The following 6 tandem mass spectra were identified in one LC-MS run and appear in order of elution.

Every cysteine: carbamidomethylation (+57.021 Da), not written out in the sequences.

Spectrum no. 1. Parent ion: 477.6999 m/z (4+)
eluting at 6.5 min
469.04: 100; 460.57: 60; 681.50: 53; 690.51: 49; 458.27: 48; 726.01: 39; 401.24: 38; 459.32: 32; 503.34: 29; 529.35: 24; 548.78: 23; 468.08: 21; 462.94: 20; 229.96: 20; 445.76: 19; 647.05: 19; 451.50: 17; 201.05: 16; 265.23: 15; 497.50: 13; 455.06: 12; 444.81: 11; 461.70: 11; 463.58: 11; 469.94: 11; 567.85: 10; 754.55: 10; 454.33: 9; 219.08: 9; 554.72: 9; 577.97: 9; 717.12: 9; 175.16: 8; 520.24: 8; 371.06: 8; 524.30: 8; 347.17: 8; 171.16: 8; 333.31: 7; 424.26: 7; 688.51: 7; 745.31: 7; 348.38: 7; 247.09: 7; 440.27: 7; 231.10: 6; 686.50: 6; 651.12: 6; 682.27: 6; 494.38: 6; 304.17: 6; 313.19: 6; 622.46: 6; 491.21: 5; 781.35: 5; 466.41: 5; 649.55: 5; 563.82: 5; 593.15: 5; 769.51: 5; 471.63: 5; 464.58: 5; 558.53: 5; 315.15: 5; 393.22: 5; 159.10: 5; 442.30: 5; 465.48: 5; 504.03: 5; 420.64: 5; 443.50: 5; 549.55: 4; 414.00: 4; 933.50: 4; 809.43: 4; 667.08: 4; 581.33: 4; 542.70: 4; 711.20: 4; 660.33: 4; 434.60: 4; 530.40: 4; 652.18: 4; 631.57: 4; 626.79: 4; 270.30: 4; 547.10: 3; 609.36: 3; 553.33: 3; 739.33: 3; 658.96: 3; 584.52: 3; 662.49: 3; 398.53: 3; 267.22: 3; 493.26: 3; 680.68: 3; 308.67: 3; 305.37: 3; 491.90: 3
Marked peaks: 175.16 (y1), 201.05 (y3^2), 219.08 (a2), 247.09 (b2), 265.23 (y5^2), 304.17 (y2), 401.24 (y3), 458.27 (y4), 460.57 (b12^3), 503.34 (b14^3 or y9-H2O^2), 529.35 (y5), 530.40 (y5 iso1), 554.72 (y15^3), 647.05 (b11^2), 681.50 (b12-H2O^2), 690.51 (b12^2), 726.01 (b13^2), 754.55 (b14^2)
Likeliest peptide: DMSDNHKGEDYSAGPER (confidence 0.99)
Formula: C76H114N24O32S
Precursor error: -2.4 ppm

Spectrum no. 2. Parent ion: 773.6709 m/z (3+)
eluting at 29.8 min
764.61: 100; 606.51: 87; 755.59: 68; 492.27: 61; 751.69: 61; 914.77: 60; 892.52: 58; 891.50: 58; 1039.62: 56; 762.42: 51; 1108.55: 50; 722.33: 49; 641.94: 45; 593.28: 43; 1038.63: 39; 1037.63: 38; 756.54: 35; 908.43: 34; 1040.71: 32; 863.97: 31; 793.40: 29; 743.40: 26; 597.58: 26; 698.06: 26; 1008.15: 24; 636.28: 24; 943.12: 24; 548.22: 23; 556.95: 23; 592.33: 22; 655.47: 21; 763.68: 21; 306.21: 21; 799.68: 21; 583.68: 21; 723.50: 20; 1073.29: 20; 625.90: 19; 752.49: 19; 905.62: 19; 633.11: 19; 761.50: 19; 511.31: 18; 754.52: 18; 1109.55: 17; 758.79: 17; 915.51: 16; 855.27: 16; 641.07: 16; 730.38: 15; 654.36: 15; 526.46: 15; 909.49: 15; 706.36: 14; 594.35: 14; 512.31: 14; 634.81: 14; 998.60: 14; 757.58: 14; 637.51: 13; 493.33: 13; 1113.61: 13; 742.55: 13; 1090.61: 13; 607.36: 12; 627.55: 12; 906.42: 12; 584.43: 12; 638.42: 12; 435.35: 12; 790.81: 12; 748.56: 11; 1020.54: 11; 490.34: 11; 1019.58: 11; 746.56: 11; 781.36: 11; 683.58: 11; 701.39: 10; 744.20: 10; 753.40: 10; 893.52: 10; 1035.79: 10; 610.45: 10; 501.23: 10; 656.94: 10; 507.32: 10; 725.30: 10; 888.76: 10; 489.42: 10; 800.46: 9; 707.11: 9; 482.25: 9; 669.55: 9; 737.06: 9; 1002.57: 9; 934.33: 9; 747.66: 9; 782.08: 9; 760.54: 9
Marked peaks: 306.21 (y2), 492.27 (y4), 493.33 (y4 iso1), 556.95 (b10^2), 593.28 (y5), 594.35 (y5 iso1), 606.51 (b11^2), 641.94 (b12^2), 706.36 (b13^2), 722.33 (y6), 723.50 (y6 iso1), 754.52 (y14^2), 793.40 (y7), 799.68 (b15^2), 863.97 (b16^2), 908.43 (y8), 909.49 (y8 iso1), 914.77 (b17^2), 943.12 (b18^2), 1037.63 (y9), 1108.55 (y10), 1109.55 (y10 iso1)
Likeliest peptide: SLLNHSCDANVAEDAETGEMR (confidence 0.99)
Formula: C91H147N29O38S2
Precursor error: +0.2 ppm

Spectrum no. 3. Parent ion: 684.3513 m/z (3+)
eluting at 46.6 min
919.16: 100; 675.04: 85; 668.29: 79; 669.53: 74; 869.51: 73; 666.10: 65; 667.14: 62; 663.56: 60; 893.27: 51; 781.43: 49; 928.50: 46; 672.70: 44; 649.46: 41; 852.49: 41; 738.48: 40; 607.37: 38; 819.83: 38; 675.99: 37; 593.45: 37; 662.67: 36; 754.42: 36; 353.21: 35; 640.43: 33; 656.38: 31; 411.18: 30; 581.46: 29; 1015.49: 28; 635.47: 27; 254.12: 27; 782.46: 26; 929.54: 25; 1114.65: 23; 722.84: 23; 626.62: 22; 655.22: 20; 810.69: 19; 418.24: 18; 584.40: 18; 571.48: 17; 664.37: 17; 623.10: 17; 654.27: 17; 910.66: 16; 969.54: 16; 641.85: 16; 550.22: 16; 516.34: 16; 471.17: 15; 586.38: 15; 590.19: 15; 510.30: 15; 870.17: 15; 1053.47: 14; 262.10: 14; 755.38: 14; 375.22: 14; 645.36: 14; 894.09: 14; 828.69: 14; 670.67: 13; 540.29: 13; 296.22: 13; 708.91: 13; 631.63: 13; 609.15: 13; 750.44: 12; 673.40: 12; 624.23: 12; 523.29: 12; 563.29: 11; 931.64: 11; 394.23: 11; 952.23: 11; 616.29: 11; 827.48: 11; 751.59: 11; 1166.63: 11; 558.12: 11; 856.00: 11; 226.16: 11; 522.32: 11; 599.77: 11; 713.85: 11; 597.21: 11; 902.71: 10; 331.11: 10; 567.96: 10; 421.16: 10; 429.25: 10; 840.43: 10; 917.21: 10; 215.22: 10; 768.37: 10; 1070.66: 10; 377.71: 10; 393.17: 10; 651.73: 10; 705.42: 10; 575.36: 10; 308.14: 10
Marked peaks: 215.22 (b2), 296.22 (b3-H2O), 550.22 (y4), 607.37 (y5), 649.46 (b12^2), 673.40 (b6), 722.84 (b13^2), 738.48 (y13^2), 754.42 (y6), 755.38 (y6 iso1), 819.83 (y14^2), 869.51 (y15^2), 919.16 (y16^2), 969.54 (y17^2)
Likeliest peptide: LTVVYPHVSSTLFGNTCR (confidence 0.99)
Formula: C91H143N25O27S
Precursor error: +0.7 ppm

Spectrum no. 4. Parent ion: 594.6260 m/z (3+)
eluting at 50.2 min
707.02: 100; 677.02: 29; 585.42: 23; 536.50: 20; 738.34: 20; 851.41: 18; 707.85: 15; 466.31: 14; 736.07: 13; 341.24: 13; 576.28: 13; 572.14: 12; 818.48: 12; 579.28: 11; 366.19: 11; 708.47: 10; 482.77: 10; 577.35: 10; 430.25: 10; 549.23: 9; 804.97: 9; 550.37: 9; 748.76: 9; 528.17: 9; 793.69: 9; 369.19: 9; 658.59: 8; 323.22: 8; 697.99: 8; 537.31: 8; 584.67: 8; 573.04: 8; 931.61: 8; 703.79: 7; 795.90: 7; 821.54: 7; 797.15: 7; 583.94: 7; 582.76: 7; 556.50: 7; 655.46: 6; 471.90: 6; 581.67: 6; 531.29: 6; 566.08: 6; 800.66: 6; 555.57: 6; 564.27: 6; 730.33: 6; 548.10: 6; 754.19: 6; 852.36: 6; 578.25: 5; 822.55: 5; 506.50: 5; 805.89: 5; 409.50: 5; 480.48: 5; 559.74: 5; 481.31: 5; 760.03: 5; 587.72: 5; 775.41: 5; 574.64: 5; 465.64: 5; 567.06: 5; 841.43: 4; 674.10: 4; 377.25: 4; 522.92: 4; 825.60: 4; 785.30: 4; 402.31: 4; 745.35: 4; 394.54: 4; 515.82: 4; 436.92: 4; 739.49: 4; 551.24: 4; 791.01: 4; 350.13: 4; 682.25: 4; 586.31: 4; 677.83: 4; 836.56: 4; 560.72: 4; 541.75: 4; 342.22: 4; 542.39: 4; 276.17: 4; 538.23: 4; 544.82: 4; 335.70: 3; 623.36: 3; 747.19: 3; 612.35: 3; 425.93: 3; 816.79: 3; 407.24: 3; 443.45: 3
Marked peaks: 276.17 (y2), 377.25 (y3), 430.25 (b4), 466.31 (b8^2), 482.77 (y8^2), 623.36 (y5), 655.46 (b6), 677.02 (y11^2), 738.34 (y6), 739.49 (y6 iso1), 818.48 (b7 or b14^2), 851.41 (y7), 852.36 (y7 iso1), 931.61 (b8)
Likeliest peptide: TTQVPQYILDDMTEK (confidence 0.90)
Formula: C77H124N18O28S
Precursor error: +0.5 ppm

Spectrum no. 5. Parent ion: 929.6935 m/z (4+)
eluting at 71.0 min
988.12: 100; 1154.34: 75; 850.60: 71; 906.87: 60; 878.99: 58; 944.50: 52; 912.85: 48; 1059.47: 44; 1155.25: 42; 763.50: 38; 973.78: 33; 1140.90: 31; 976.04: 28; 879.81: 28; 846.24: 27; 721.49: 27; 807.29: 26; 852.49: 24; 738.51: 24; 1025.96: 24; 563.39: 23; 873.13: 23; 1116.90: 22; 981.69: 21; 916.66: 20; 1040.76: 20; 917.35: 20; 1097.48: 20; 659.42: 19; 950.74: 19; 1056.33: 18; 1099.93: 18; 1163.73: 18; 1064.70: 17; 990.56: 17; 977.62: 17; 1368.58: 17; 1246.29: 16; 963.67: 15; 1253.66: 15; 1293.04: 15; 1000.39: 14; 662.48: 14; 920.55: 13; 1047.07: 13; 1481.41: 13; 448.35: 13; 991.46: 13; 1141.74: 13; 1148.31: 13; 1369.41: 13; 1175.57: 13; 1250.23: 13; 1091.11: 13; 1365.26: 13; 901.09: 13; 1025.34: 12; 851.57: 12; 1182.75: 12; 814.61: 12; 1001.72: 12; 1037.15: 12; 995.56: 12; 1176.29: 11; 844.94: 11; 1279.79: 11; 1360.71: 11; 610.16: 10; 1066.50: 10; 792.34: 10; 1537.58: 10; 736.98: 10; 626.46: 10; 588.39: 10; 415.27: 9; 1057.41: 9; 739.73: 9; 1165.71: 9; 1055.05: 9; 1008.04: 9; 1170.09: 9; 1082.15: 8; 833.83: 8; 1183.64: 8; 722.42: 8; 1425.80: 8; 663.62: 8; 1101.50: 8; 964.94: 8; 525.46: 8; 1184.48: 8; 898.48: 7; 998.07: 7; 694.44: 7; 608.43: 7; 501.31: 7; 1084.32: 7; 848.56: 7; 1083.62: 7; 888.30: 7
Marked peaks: 448.35 (y3), 525.46 (b5-NH3), 563.39 (y4), 626.46 (b6-NH3), 662.48 (y5), 663.62 (y5 iso1), 738.51 (b7-H2O), 763.50 (y6), 850.60 (y7), 851.57 (y7 iso1), 912.85 (y23^3), 963.67 (y8), 981.69 (b9), 1064.70 (y9), 1082.15 (y18^2), 1154.34 (y30^3), 1163.73 (y10), 1368.58 (y23^2 or b24-H2O^2), 1537.58 (y26^2)
Likeliest peptide: QQLGDTIPQSLWADYQHHDFGDVTLSTVDLCR (confidence 0.90)
Formula: C162H243N45O54S
Precursor error: +2.0 ppm

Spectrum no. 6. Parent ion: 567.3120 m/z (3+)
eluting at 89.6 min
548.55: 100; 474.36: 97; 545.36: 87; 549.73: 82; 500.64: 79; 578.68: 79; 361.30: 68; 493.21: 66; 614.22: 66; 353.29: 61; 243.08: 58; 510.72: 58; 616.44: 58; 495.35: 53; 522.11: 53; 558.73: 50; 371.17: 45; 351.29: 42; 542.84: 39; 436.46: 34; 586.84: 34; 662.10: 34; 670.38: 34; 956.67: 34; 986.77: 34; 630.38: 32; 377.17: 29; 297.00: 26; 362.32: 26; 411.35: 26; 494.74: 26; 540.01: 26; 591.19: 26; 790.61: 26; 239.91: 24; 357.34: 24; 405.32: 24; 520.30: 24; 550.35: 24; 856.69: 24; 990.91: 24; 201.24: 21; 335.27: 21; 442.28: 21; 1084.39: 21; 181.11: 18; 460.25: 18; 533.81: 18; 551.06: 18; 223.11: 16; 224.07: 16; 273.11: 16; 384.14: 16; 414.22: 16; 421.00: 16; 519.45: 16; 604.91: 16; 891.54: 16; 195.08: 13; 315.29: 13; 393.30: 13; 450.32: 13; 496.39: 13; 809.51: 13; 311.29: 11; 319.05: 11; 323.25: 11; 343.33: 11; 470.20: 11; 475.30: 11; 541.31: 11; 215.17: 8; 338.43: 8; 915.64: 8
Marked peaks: 201.24 (b2), 311.29 (b3-H2O), 343.33 (y2-H2O), 361.30 (y2), 442.28 (b4), 474.36 (y3), 475.30 (y3 iso1), 493.21 (b9^2), 542.84 (b10^2), 545.36 (y4), 578.68 (b11^2), 604.91 (b12-H2O^2), 614.22 (b12^2), 616.44 (y5), 670.38 (b13^2)
Likeliest peptide: AEQLFPADLVAALWR (confidence 0.90)
Formula: C80H122N20O21
Precursor error: +2.8 ppm

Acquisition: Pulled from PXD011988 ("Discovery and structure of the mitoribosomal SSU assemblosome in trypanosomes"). Sample origin: Trypanosoma brucei brucei TREU927. Sample details: strain: TREU927; material: affinity-purified mitoribosomal small subunit assembly intermediate. Enzyme used for proteolysis: trypsin. Mass spectrometer used: LTQ Orbitrap Elite. Fragment m/z values are accurate only to about 0.5.